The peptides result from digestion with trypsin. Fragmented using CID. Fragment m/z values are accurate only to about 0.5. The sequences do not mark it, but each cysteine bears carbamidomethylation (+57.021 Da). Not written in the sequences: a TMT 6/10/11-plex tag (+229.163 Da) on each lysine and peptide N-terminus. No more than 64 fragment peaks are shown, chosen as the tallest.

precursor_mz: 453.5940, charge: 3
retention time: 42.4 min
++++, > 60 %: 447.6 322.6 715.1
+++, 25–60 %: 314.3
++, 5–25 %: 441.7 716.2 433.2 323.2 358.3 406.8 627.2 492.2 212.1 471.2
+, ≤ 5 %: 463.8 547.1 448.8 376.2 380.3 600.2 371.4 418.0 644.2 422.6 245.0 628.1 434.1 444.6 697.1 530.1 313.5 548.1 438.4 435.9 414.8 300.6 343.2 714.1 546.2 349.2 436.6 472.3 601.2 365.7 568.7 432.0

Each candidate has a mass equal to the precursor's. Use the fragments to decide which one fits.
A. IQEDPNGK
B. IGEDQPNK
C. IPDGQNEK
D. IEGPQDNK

A fits best. For the b and y ions, the match counts are 11 for A, 5 for B, 2 for C and 4 for D.

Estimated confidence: very strong, 99%
Ions assigned:
447.6 p-H2O+++
322.6 y4++
715.1 b4
716.2 b4 isotope
433.2 y2
358.3 b4++
406.8 b5++
627.2 y4-NH3
492.2 b7++
471.2 b2
463.8 b6++
547.1 y3
376.2 y1
380.3 y5++
600.2 b3
644.2 y4
628.1 y4-NH3 isotope
434.1 y2 isotope
548.1 y3 isotope
472.3 b2 isotope
601.2 b3 isotope